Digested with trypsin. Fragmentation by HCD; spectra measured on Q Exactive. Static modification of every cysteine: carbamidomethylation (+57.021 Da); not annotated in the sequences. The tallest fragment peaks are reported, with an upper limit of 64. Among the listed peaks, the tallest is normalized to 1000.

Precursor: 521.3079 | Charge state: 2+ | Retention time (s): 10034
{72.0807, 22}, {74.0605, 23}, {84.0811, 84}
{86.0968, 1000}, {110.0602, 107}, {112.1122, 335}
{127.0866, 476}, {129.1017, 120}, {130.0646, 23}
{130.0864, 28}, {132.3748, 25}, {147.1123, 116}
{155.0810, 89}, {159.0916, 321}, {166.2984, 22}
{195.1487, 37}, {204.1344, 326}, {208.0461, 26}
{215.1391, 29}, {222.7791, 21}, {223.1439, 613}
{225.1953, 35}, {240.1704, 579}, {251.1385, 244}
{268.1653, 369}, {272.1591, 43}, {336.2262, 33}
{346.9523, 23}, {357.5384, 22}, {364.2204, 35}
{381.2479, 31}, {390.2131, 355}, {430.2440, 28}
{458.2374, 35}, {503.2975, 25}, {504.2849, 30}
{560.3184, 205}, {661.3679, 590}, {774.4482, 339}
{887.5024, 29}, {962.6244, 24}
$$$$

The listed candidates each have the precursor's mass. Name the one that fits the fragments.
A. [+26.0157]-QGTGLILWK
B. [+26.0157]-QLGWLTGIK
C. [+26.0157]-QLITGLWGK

C, [+26.0157]-QLITGLWGK.

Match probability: 0.85
Matched peaks: 74.0605 (immonium T), 84.0811 (immonium K-NH3), 86.0968 (immonium L/I), 127.0866 (a1), 129.1017 (y1-H2O), 130.0864 (y1-NH3), 147.1123 (y1), 155.0810 (b1), 159.0916 (immonium W), 204.1344 (y2), 215.1391 (internal IT), 240.1704 (a2), 251.1385 (b2-NH3), 268.1653 (b2), 272.1591 (internal ITG), 364.2204 (b3-NH3), 381.2479 (b3), 390.2131 (y3), 458.2374 (internal TGLW), 503.2975 (y4), 560.3184 (y5), 661.3679 (y6), 774.4482 (y7)